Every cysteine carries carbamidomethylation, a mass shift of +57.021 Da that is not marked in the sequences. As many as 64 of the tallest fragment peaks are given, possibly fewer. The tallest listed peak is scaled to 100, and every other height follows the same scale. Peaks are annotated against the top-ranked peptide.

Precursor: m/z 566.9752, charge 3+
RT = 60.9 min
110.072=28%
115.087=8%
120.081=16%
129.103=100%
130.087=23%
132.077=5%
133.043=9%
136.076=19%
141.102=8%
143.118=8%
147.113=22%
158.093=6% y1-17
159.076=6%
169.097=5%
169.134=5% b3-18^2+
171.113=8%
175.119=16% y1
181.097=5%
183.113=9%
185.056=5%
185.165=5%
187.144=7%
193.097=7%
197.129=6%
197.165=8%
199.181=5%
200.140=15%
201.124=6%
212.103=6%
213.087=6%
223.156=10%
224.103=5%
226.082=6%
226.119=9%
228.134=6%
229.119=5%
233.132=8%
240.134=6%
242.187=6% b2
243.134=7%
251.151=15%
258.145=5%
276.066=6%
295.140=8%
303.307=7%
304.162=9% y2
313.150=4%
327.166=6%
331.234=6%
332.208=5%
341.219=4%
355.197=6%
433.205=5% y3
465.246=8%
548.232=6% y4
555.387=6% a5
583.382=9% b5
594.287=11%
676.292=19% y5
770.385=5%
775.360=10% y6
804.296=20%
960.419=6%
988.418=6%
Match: KILEVVNQVQDEER - 90%
Formula: C72H123N21O26 | Calculated monoisotopic mass: 1697.8948 Da | Intensity explained: 15% | From protein: Endonuclease domain-containing 1 protein (Endod1, Q8C522) | Protein positions: 281-294 | Species: Mus musculus | Precursor neutral mass: 1697.904 Da | Residues the ladder does not order: K1-I2, L3-V5, V6-Q8

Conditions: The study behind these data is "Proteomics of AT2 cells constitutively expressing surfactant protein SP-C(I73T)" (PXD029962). The sample under study is from Mus musculus. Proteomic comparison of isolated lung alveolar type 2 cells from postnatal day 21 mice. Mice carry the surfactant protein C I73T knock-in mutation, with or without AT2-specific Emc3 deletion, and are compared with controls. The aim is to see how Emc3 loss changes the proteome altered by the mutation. Recorded for this sample: strain: C57BL/6J; material: isolated lung alveolar type 2 cells; genotype: Sftpc I73T knock-in (I73T/CreERT). Proteins were proteolysed with trypsin. Fragment spectra were generated by HCD and measured on Q Exactive HF.